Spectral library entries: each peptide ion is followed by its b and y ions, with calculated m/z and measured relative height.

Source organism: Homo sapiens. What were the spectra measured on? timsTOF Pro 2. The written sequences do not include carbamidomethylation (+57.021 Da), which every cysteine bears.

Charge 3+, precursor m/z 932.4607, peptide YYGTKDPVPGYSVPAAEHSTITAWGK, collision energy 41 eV
390.214 66 y3
485.203 59 b4
565.285 78 y10++
613.298 74 b5
621.295 27 b11++
684.849 93 y13++
714.346 66 b13++
728.325 93 b6
762.872 60 b14++
776.430 52 y7
798.391 48 b15++
859.431 50 y16++
863.462 61 y8
924.446 31 b8
936.468 58 y18++
1000.521 34 y9
1034.529 100 y20++
1129.564 36 y10
1156.089 70 y22++
1203.584 38 b23++
1368.691 40 y13
1427.684 51 b13

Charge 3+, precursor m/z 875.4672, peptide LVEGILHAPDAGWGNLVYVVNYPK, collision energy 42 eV
244.166 39 y2
407.229 28 y3
417.248 45 b8++
491.274 40 y8++
521.272 31 y4
587.317 54 b12++
620.340 22 y5
625.392 34 b6
708.867 35 b14++
719.409 57 y6
726.388 33 y12++
762.451 22 b7
765.889 37 b15++
822.431 32 b16++
833.488 14 b8
871.965 38 b17++
882.472 100 y7
896.457 42 y16++
953.497 21 b18++
981.540 67 y8
1057.047 33 y19++
1094.625 23 y9
1109.586 28 b21++
1116.605 14 b11
1142.100 44 y21++
1173.626 46 b12
1206.621 29 y22++
1208.667 24 y10
1265.689 29 y11
1359.706 20 b13
1416.727 24 b14
1530.770 35 b15

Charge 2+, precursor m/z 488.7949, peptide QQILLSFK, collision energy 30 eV
257.124 42 b2
294.181 22 y2
381.213 58 y3
494.297 82 y4
607.381 100 y5
720.465 42 y6
830.477 12 b7
848.524 25 y7

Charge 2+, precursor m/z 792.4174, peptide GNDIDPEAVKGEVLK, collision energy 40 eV
287.099 88 b3
359.265 55 y3
400.183 100 b4
488.308 48 y4
515.210 99 b5
545.329 96 y5
612.262 48 b6
673.424 56 y6
772.493 40 y7
911.411 45 b9
972.572 26 y9
1069.625 44 y10
1184.652 49 y11

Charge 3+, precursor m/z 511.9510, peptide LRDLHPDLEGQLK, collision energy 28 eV
318.185 55 b5++
385.219 47 b3
424.225 69 b7++
450.245 65 y8++
480.767 58 b8++
498.303 33 b4
545.288 41 b9++
573.799 64 b10++
574.320 38 y5
575.317 51 y10++
635.362 100 b5
637.828 32 b11++
687.404 35 y6
802.430 22 y7
899.483 22 y8
1146.590 25 b10

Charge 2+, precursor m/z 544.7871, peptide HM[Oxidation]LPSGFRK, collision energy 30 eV
285.102 99 b2
398.186 53 b3
507.304 23 y4
582.270 100 b5
639.292 75 b6
691.389 98 y6
804.473 21 y7
951.508 64 y8

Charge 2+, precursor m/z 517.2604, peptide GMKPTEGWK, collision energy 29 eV
390.214 30 y3
519.256 99 y4
620.304 25 y5
701.329 100 b7
717.357 56 y6
845.452 38 y7

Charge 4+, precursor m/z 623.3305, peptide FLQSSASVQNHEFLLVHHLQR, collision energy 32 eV
416.262 82 y3
553.320 52 y4
634.320 59 b6
690.379 35 y5
714.897 69 y11++
902.532 53 y7
1008.032 100 y17++
1051.548 60 y18++

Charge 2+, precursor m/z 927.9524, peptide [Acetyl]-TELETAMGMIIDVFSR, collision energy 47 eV
262.151 31 y2
273.108 76 b2
386.192 100 b3
409.219 52 y3
508.288 31 y4
515.235 30 b4
616.282 31 b5
623.315 35 y5
687.320 56 b6
736.399 34 y6
818.360 20 b7
849.483 59 y7
875.382 70 b8
980.523 32 y8
1006.422 21 b9
1037.545 40 y9
1168.585 37 y10
1239.622 12 y11
1340.670 61 y12
1469.713 21 y13

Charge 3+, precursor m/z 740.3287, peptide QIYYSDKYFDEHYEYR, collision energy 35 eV
338.182 71 y2
405.213 51 b3
448.698 6 y6++
467.225 62 y3
630.288 72 y4
725.325 78 y10++
767.347 70 y5
782.839 72 y11++
826.355 55 y12++
896.390 38 y6
898.430 91 b7
907.886 62 y13++
941.402 81 b14++
989.418 100 y14++
1158.485 44 y8
1321.548 33 y9

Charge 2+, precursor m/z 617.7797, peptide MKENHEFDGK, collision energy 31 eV
389.185 80 b3
846.374 74 y7
916.398 100 b7
975.417 75 y8
1031.425 85 b8

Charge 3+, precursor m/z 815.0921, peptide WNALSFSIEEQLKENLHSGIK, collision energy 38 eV
301.130 68 b2
372.167 89 b3
449.243 62 y8++
485.251 57 b4
572.283 84 b5
762.904 47 y13++
819.446 46 y14++
838.420 80 b14++
862.963 49 y15++
897.479 41 y8
936.497 46 y16++
980.013 66 y17++
1036.555 67 y18++
1064.029 31 b18++
1072.073 72 y19++
1129.095 100 y20++
1138.658 70 y10
1149.082 47 b20++
1266.716 35 y11
1305.611 61 b11

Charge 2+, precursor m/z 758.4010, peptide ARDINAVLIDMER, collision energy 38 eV
435.202 100 y3
641.337 65 b6
663.313 65 y5
776.397 67 y6
853.489 67 b8
875.466 48 y7
966.573 36 b9
1081.600 19 b10
1173.630 69 y10
1288.657 42 y11
1341.683 48 b12

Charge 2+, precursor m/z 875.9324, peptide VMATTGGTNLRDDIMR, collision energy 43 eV
419.243 100 y3
534.270 62 y4
946.466 78 b10
1217.594 60 b12
1576.746 23 b15